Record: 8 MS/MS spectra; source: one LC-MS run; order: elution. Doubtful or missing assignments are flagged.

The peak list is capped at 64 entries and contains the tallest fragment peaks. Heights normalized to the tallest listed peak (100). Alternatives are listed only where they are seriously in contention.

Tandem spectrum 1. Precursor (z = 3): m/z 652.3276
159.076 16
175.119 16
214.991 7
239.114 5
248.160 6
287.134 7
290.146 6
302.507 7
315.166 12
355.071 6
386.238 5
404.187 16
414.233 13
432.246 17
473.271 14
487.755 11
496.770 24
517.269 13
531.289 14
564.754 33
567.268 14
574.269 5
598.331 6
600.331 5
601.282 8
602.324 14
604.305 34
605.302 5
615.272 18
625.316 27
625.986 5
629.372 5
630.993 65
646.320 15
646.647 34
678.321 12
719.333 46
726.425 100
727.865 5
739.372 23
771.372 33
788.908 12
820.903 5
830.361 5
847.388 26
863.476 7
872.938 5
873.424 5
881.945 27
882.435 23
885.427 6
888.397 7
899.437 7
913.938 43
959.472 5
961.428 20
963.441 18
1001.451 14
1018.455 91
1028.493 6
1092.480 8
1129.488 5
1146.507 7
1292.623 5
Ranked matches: unknown
Some peaks fit a peptide that may have been co-isolated: SAQGNQDSLNDR (2+, m/z 652.80): 159.08 -> b2, 175.12 -> y1, 287.13 -> b3, 290.15 -> y2, 404.19 -> y3, 517.27 -> y4, 604.31 -> y5, 719.33 -> y6, 847.39 -> y7, 961.43 -> y8, 1018.46 -> y9, 1146.51 -> y10

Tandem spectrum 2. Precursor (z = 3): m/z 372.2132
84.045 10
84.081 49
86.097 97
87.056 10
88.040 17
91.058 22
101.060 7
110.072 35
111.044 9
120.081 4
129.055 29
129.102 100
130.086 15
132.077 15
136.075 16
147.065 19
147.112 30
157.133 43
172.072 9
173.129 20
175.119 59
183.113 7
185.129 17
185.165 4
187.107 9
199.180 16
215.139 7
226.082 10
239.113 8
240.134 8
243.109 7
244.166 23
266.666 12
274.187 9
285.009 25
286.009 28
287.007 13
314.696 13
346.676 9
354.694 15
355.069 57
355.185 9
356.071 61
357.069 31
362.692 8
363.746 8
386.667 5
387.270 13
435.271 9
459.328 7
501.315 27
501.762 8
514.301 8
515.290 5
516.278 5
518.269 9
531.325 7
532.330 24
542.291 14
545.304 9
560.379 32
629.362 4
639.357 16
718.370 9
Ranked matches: unassigned

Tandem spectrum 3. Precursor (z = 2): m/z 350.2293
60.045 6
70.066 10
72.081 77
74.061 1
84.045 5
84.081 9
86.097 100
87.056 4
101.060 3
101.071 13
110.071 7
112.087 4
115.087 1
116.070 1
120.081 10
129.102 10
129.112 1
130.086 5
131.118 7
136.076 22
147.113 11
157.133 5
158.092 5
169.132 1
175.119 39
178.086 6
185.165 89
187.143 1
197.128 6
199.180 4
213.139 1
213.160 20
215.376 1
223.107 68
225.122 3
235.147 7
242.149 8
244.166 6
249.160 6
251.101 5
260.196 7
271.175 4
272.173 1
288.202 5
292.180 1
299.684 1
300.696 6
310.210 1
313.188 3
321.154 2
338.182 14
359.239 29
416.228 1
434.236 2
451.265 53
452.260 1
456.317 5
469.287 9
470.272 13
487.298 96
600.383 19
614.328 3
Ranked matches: no reliable match

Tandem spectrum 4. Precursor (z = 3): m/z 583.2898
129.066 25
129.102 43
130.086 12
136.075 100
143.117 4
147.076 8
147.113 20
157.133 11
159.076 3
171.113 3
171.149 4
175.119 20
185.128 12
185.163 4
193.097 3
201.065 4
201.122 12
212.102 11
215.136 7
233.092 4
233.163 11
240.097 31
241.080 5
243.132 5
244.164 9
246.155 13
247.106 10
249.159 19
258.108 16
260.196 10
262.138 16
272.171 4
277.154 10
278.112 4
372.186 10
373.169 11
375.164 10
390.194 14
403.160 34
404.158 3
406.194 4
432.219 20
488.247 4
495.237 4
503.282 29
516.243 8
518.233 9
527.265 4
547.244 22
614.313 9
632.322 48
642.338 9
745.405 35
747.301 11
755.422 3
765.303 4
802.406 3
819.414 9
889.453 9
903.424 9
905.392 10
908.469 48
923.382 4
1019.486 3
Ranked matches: none found

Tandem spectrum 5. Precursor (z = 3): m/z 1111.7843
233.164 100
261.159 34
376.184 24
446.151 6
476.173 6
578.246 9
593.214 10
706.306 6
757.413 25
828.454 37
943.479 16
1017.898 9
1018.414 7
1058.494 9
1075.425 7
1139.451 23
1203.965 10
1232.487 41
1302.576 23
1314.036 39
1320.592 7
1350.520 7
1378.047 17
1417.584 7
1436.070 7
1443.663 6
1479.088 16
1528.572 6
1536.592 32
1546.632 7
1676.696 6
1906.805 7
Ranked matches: unidentified
Some peaks fit a peptide that may have been co-isolated: FIDSDGAYGEGADETEEEDEDDDAPRKDEL (3+, m/z 1111.45): 261.16 -> b2, 376.18 -> b3, 578.25 -> b5, 706.31 -> b7, 828.45 -> y7, 943.48 -> y8, 1302.58 -> y11

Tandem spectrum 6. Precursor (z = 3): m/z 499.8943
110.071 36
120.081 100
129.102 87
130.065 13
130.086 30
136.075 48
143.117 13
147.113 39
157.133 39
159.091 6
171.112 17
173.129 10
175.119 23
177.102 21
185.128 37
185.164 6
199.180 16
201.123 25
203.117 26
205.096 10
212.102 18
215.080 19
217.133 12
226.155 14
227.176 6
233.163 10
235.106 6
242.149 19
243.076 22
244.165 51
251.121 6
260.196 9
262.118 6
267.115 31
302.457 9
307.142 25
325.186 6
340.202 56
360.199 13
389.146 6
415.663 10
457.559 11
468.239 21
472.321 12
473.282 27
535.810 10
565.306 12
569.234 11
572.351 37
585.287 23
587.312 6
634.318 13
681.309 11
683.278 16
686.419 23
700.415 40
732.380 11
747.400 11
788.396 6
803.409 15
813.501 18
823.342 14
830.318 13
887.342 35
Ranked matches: no confident match

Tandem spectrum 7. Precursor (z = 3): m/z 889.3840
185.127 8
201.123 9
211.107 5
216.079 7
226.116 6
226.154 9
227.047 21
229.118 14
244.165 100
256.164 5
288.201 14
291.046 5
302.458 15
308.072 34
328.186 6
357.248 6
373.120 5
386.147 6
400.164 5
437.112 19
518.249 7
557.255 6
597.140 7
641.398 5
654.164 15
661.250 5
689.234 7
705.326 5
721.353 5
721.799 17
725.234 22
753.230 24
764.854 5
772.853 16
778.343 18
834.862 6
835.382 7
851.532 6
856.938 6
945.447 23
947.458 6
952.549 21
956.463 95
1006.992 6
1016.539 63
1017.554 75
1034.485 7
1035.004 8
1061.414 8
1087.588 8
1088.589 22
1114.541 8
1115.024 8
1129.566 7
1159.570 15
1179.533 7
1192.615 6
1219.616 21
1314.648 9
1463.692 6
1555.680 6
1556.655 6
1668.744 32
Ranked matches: unidentified

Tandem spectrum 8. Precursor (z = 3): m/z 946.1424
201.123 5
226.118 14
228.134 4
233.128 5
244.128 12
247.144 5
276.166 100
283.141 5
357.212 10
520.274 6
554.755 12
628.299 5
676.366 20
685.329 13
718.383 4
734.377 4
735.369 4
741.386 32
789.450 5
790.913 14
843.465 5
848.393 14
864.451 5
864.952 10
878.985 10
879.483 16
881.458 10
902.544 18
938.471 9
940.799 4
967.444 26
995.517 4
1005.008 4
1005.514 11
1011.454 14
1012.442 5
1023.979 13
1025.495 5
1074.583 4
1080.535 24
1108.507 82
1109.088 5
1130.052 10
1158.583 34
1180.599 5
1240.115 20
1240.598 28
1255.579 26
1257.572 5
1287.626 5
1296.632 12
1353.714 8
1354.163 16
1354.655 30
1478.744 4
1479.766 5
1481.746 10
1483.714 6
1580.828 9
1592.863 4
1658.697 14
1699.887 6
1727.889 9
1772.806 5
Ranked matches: none found

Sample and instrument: Sample from Nasonia vitripennis. Digestion enzyme: trypsin. Instrument = Q Exactive HF.